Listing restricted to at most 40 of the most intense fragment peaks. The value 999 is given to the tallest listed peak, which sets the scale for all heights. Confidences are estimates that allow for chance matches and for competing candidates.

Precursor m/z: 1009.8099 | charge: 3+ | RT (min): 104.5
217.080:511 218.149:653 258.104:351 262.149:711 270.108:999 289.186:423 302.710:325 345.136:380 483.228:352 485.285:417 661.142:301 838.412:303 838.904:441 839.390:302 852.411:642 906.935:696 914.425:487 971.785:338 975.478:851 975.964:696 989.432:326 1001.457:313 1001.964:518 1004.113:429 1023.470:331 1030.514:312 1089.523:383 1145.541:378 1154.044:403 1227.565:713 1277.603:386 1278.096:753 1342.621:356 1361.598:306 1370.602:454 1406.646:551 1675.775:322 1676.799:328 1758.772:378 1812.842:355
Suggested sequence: DTAGETFENIHHSATTAVDEARENAAAAK, 0.90
Formula: C125H195N39O49
Monoisotopic mass: 3026.3966 Da
Mass error: +3.7 ppm
Intensity explained: 48%
Bond coverage: 10 of 28
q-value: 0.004
Annotated peaks: y2 (218.149) | y3 (289.186) | y10 (1030.514) | y11 (1145.541) | y17 2+ (838.412) | y18 (1812.842) | y18 2+ (906.935) | y19 2+ (975.478) | y24 2+ (1277.603) | b2 (217.080) | b4 (345.136) | y12-NH3 (1227.565) | b3-H2O (270.108) | b26-NH3 2+ (1361.598) | precursor-NH3 3+ (1004.113) | internal-AGE (258.104) | y24 2+ iso1 (1278.096)

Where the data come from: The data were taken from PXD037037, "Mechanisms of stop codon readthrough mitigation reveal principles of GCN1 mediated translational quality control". Organisms in this study: Caenorhabditis elegans and Homo sapiens. The peptides result from digestion with trypsin. Fragment spectra were generated by HCD and measured on Q Exactive HF.